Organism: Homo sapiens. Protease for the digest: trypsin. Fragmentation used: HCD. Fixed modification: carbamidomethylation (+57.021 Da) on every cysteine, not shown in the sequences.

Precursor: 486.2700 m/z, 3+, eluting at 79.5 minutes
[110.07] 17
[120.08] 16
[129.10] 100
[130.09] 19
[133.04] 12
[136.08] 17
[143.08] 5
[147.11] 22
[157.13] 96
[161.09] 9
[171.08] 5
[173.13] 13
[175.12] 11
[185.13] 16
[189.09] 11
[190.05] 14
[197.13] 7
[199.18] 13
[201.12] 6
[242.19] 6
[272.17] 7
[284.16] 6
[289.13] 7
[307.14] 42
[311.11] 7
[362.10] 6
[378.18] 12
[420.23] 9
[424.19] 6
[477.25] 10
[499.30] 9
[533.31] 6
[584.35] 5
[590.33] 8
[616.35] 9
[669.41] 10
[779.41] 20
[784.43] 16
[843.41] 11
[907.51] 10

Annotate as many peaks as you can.
129.10 (y1-H2O); 130.09 (y1-NH3); 133.04 (imm(C(cam))); 136.08 (imm(Y)); 147.11 (y1); 157.13 (a2); 185.13 (b2); 289.13 (y2-H2O); 307.14 (y2); 420.23 (y3); 424.19 (internal YM[Oxidation]L); 533.31 (y4); 616.35 (y5-CH4SO); 779.41 (y6-CH4SO); 843.41 (y6); 907.51 (y7-CH4SO)

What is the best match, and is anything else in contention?
AITSLKYM[Oxidation]LLCK - near certain

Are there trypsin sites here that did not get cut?
1 altogether: after K6.